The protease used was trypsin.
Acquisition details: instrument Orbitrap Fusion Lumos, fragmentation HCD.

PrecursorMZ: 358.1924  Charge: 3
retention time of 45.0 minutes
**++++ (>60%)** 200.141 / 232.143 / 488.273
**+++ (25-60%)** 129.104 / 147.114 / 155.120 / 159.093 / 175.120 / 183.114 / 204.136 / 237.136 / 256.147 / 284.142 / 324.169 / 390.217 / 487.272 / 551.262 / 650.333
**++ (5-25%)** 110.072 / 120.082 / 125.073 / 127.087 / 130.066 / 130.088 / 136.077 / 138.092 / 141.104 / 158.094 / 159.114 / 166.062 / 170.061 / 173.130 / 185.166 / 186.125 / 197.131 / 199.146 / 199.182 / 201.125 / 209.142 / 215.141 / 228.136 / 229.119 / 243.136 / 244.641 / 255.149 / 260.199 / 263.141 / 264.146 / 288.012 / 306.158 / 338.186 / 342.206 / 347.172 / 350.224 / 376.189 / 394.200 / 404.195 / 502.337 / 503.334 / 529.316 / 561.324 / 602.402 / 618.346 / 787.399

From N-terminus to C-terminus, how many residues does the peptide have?
Number of residues: 10.

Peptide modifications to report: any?
Modifications to report: none.

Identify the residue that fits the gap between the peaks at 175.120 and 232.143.
The match is glycine (G): gap 57.023, residue mass 57.021.

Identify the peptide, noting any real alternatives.
  VSVHVFGDGR	high, 99%

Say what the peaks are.
175.120 → y1
232.143 → y2
347.172 → y3
404.195 → y4
551.262 → y5
650.333 → y6
787.399 → y7
394.200 → y7^2
158.094 → y1-NH3
159.114 → a2
306.158 → internal SVH-H2O
324.169 → internal SVH
110.072 → H immonium
120.082 → F immonium

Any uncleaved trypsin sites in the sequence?
No, none.

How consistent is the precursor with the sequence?
Theoretical m/z 358.1893; mass error +8.6 ppm.

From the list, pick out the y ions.
y1, y2, y3, y4, y5, y6 and y7.